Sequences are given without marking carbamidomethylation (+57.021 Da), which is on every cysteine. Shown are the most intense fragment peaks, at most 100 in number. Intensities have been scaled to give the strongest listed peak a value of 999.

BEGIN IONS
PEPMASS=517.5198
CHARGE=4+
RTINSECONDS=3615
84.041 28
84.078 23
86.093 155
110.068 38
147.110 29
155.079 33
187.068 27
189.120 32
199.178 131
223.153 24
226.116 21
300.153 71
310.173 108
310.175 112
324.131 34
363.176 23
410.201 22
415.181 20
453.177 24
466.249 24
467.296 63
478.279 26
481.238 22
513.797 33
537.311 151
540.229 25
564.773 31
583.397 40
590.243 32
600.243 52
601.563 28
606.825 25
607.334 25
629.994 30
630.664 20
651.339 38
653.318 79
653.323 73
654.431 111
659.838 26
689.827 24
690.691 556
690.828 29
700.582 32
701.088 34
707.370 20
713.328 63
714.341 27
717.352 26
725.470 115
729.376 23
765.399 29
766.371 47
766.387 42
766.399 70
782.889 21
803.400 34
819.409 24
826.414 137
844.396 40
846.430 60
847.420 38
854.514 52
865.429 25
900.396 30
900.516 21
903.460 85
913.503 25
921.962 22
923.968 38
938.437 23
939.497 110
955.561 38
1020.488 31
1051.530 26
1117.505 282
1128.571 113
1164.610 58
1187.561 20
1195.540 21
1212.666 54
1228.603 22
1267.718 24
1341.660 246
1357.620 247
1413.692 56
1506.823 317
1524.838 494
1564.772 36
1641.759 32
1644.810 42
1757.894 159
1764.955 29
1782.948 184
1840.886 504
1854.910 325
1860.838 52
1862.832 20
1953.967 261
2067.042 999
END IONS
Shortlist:
- LLFEHGEIPQHIIDDYK (prob. 99%)
PTMs: none
Molecular formula: C96H143N23O28
Explained intensity: 25%
Cleavages seen: 12 of 16
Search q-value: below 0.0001
Source protein: Elongation factor 1-alpha (tuf, A0A1N5VKZ6)
Position in protein: 27-43
Organism: Cuniculiplasma divulgatum
Precursor neutral mass: 2066.050 Da
Residues whose order the peaks leave open: H5-E7, P9-Q10
Identified fragments: 1840.89 (y15); 1953.97 (y16); 1757.89 (b15); 826.41 (b7); 199.18 (a2); 1128.57 (y9); 310.18 (y2); 939.50 (b8); 903.46 (y7); 653.32 (y5); 766.40 (y6); 1164.61 (b10); 847.42 (y14(2+)); 110.07 (imm. H); 651.34 (b11(2+)); 1564.77 (y13); 324.13 (int EHG); 147.11 (y1); 540.23 (y4); 453.18 (int EHGE); 363.18 (int PQH); 782.89 (y13(2+))

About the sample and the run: Source species: Cuniculiplasma divulgatum. The sample: strain: S5 (JCM 30642T); material: cells; medium: modified DSMZ medium 88. Enzyme: trypsin.